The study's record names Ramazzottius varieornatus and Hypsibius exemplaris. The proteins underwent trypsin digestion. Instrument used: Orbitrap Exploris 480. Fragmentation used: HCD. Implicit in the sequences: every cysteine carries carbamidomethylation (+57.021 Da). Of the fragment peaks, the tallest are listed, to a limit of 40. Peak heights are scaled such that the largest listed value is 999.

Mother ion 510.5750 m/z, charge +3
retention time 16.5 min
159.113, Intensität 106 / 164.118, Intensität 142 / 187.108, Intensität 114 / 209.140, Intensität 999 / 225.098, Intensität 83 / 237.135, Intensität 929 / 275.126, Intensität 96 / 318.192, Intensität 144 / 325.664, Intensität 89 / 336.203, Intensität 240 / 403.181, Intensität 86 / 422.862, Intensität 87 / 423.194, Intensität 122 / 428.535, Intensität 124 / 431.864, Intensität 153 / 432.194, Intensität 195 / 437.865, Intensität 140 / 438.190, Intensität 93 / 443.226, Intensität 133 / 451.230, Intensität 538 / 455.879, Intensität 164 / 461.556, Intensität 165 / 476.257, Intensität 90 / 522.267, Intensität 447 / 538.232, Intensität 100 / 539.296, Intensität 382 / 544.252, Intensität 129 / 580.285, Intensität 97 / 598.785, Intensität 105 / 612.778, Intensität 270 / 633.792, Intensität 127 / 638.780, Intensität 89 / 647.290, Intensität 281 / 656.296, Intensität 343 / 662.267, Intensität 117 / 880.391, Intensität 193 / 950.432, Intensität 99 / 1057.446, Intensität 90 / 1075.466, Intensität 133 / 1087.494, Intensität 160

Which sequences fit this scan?
HVVDAQGNEHHSVT [firm]

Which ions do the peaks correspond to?
159.113 = int(SV-CO) | 187.108 = int(SV) | 209.140 = a2+ | 225.098 = int(HS) | 237.135 = b2+ | 275.126 = int(HH) | 318.192 = b3-H2O+ | 325.664 = b6++ | 336.203 = b3+ | 403.181 = y7-H2O++ | 431.864 = y12+++ | 432.194 = y12+++ M+1 | 443.226 = y4+ | 451.230 = b4+ | 522.267 = b5+ | 544.252 = b10++ | 580.285 = y5+ | 612.778 = b11++ | 638.780 = y12-NH3++ | 647.290 = y12++ | 656.296 = b12++ | 880.391 = y8+ | 950.432 = b9+ | 1087.494 = b10+